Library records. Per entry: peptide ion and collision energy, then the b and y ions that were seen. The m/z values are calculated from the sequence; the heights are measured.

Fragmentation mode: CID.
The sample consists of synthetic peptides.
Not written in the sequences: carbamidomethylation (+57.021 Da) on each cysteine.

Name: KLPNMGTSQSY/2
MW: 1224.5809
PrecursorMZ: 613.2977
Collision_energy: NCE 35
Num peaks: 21
182.081 90 y1
242.186 250 b2
269.113 380 y2
339.239 10 b3
397.172 50 y3
415.215 20 b8++
453.282 170 b4
479.245 40 b9++
484.204 160 y4
522.761 719 b10++
584.323 370 b5
585.251 80 y5
641.344 80 b6
642.273 280 y6
742.392 400 b7
773.313 240 y7
829.424 190 b8
887.356 50 y8
957.482 829 b9
984.409 999 y9
1044.514 300 b10

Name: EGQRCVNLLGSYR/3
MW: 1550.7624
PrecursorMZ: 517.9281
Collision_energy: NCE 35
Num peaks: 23
298.164 50 y5++
338.182 20 y2
354.706 20 y6++
365.669 30 b6++
411.727 20 y7++
422.690 80 b7++
425.214 70 y3
461.261 30 y8++
471.231 320 b4
479.232 290 b8++
482.236 999 y4
535.774 220 b9++
564.285 40 b10++
595.320 390 y5
619.327 20 y10++
631.262 10 b5
683.356 10 y11++
708.404 70 y6
711.867 50 y12++
730.330 20 b6
822.447 70 y7
844.373 20 b7
957.457 20 b8

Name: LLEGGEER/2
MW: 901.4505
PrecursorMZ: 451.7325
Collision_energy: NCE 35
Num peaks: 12
227.175 320 b2
304.162 30 y2
338.648 40 y6++
356.218 90 b3
395.190 30 y7++
413.239 20 b4
433.204 10 y3
490.226 40 y4
547.247 270 y5
599.304 20 b6
676.290 999 y6
789.374 40 y7

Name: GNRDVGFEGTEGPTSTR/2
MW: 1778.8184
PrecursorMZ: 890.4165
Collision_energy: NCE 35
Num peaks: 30
276.167 20 y2
328.173 60 b3
363.199 30 y3
443.200 240 b4
542.268 60 b5
561.299 60 y5
599.290 40 b6
618.321 999 y6
619.786 20 y12++
726.834 20 y14++
746.358 120 b7
747.363 100 y7
803.361 10 b16++
804.884 140 y15++
848.411 100 y8
861.906 70 y16++
875.401 569 b8
905.432 689 y9
932.422 50 b9
1033.470 60 b10
1034.475 140 y10
1162.512 839 b11
1181.543 90 y11
1219.534 120 b12
1238.565 330 y12
1337.633 440 y13
1417.634 80 b14
1452.660 150 y14
1504.666 20 b15
1605.714 50 b16

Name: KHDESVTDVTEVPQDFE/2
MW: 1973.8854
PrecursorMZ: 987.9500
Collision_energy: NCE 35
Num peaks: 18
635.267 709 y5
670.820 10 b12++
696.331 30 b6
734.336 150 y6
783.376 20 b14++
797.379 30 b7
840.889 110 b15++
863.378 10 y7
912.406 60 b8
914.423 200 b16++
923.903 20 y16++
964.426 60 y8
1011.474 140 b9
1063.494 20 y9
1112.522 50 b10
1241.564 180 b11
1279.569 20 y11
1340.633 999 b12

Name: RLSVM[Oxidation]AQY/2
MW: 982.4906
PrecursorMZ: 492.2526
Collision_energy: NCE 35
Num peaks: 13
182.081 450 y1
302.168 20 b5++
310.140 80 y2
337.686 150 b6++
357.224 30 b3
381.177 120 y3
401.716 999 b7++
456.293 230 b4
528.212 130 y4
603.328 320 b5
627.281 10 y5
674.365 210 b6
802.424 849 b7

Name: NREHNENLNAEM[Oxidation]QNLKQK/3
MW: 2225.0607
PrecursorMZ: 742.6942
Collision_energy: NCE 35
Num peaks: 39
258.679 136 y4++
271.151 45 b2
275.171 136 y2
315.700 91 y5++
390.673 91 b6++
400.194 136 b3
403.266 136 y3
447.694 545 b7++
453.247 91 y7++
504.236 318 b8++
516.350 182 y4
537.253 272 b4
553.287 45 y9++
561.258 545 b9++
596.776 500 b10++
610.309 136 y10++
630.393 227 y5
651.296 182 b5
661.298 272 b11++
666.851 182 y11++
734.815 999 b12++
758.452 91 y6
780.338 272 b6
798.845 91 b13++
855.866 363 b14++
894.381 136 b7
905.487 272 y7
912.408 227 b15++
913.944 91 y15++
976.456 318 b16++
978.466 136 y16++
1007.465 182 b8
1034.530 318 y8
1040.485 318 b17++
1056.516 45 y17++
1105.567 227 y9
1121.508 182 b9
1219.610 91 y10
1321.588 45 b11

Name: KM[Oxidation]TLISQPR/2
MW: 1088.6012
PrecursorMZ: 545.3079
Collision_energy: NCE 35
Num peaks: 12
272.172 182 y2
276.138 136 b2
400.230 91 y3
481.260 182 y8++
487.262 636 y4
490.269 91 b4
600.346 636 y5
603.353 136 b5
713.430 363 y6
814.478 999 y7
818.444 91 b7
961.514 999 y8

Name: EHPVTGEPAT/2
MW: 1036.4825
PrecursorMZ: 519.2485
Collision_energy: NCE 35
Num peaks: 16
267.109 60 b2
288.155 490 y3
417.198 30 y4
424.201 250 b8++
454.727 30 y9++
459.719 999 b9++
463.230 80 b4
474.219 130 y5
564.278 60 b5
575.267 70 y6
621.299 40 b6
674.336 10 y7
750.342 859 b7
771.388 50 y8
847.394 20 b8
918.432 260 b9

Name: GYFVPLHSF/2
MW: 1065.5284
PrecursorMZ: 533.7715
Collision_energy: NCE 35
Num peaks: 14
221.092 70 b2
253.118 30 y2
300.661 10 y5++
368.160 350 b3
390.177 20 y3
423.729 120 y7++
451.232 10 b8++
467.229 490 b4
503.261 10 y4
600.314 999 y5
677.366 10 b6
699.382 230 y6
814.425 20 b7
846.451 190 y7

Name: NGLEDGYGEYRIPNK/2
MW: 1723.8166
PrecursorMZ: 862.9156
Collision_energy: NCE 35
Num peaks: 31
261.156 20 y2
285.156 100 b3
358.208 320 y3
414.198 40 b4
471.293 80 y4
488.764 20 y8++
529.225 130 b5
570.296 20 y9++
586.247 20 b6
598.807 340 y10++
627.394 150 y5
656.320 100 y11++
684.315 20 b12++
720.841 90 y12++
732.841 60 b13++
749.310 60 b7
777.383 140 y13++
789.863 50 b14++
790.457 400 y6
806.332 190 b8
919.500 90 y7
935.374 40 b9
976.521 490 y8
1098.438 20 b10
1139.584 140 y9
1196.606 999 y10
1254.539 180 b11
1311.633 240 y11
1367.623 739 b12
1440.675 170 y12
1578.718 50 b14

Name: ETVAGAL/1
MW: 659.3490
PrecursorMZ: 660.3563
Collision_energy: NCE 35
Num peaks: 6
330.166 52 b3
331.198 190 y4
401.203 155 b4
430.266 138 y5
458.225 103 b5
529.262 999 b6